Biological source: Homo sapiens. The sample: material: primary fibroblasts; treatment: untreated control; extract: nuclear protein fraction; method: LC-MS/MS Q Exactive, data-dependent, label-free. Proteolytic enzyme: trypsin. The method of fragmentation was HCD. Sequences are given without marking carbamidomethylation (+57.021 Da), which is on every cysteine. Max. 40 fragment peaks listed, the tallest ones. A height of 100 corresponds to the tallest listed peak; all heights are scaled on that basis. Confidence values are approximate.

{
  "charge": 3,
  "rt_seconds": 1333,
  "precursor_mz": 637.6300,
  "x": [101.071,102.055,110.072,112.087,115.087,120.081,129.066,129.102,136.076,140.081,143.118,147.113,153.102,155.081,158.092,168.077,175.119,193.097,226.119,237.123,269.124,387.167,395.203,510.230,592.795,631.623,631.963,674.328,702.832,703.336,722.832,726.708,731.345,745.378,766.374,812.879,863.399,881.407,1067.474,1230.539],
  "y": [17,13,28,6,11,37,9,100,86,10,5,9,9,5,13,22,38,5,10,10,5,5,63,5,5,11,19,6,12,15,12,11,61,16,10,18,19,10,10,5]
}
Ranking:
- QGTYGGYFRDQKDGYR [99%]
Mass error: -1.3 ppm; Order taken from the database: Q1-G2, F8-R9, Q11-K12, G14-Y15
Ions assigned: 101.071 [a1]; 112.087 [immonium R-NH3]; 120.081 [immonium F]; 136.076 [immonium Y]; 158.092 [a2]; 168.077 [b2-H2O]; 175.119 [y1]; 269.124 [b3-H2O]; 395.203 [y3]; 510.230 [y4]; 592.795 [y9 2+]; 631.623 [p-H2O 3+]; 631.963 [p-NH3 3+]; 674.328 [y10 2+]; 702.832 [y11 2+]; 703.336 [y11 2+ isotope]; 722.832 [y12-NH3 2+]; 731.345 [y12 2+]; 766.374 [y6]; 812.879 [y13 2+]; 863.399 [y14 2+]; 881.407 [y7]